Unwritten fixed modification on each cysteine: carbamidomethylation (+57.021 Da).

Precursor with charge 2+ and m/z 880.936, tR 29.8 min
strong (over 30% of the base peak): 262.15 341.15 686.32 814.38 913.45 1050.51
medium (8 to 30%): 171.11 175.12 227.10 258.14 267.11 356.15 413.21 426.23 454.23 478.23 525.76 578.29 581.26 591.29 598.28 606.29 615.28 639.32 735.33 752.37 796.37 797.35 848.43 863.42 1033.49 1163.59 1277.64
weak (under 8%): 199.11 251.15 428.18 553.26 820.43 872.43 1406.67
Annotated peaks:
ion	m/z
y1	175.12
y2	262.15
y4	478.23
y5	615.28
y6	686.32
y7	814.38
y8	913.45
y9	1050.51
y9²⁺	525.76
y10	1163.59
y11	1277.64
y11²⁺	639.32
y12	1406.67
y13²⁺	752.37
b2	171.11
b3	258.14
b8	848.43
y7-H2O	796.37
y7-NH3	797.35
y9-NH3	1033.49
b6-NH3	581.26
a8	820.43
precursor-NH3²⁺	872.43
int(PE-CO)	199.11
int(PE)	227.10
int(IH)	251.15
int(PEN)	341.15
int(SPEN)	428.18
int(PENI)	454.23
int(PENIH)	591.29
Putative peptide: LGSPENIHVQAHSESR
Assignment confidence: 99%
Modifications: none | Calculated mass: 1759.8602 Da | Bonds covered: 13 of 15 | Precursor neutral mass: 1759.857 Da

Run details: enzyme=trypsin. Measured on Q Exactive.